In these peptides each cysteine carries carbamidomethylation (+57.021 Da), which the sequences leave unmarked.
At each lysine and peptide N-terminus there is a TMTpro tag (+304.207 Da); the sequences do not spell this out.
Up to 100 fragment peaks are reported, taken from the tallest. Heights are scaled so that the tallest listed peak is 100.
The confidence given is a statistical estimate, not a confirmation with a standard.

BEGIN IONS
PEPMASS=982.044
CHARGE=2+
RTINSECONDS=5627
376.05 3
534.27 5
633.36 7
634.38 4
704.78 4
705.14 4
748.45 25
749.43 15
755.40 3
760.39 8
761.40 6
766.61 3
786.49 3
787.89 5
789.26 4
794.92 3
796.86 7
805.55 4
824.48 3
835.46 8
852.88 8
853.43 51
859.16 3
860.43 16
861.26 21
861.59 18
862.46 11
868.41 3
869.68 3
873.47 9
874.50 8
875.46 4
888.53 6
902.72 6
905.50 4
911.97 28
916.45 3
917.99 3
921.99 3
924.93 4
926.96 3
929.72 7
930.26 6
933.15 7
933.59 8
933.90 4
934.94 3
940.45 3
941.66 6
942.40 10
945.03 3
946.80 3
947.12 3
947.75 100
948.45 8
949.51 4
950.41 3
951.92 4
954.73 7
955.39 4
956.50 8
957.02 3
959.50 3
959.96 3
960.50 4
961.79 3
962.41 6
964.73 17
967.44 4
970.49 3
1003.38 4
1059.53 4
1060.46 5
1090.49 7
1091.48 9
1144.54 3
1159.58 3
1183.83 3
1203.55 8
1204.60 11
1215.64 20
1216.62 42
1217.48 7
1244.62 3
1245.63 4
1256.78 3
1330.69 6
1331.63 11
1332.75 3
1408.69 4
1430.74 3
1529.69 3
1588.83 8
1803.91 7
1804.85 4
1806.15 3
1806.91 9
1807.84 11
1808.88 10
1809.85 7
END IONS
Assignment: ASAVDGVGELPVEFLR - 80%
Ion assignments: 748.45 = b_5, 1215.64 = y_11, 749.43 = b_5 M+1, 873.47 = y_7, 760.39 = y_6, 1203.55 = b_10, 633.36 = b_4, 1090.49 = b_9, 1330.69 = y_12, 534.27 = b_3, 1059.53 = y_9, 805.55 = b_6

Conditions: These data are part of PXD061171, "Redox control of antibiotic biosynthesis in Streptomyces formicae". Sample source (organism): Streptomyces formicae. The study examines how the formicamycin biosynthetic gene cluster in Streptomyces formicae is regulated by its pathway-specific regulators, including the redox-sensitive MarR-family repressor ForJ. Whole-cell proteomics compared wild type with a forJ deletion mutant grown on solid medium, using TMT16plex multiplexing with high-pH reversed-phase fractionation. Sample details: material: whole-cell biomass; medium: SFM agar; time: 5 days growth. Proteolysis was carried out with trypsin. Acquisition details: instrument Orbitrap Eclipse, fragmentation CID. Expect fragment mass errors of up to 0.5 m/z.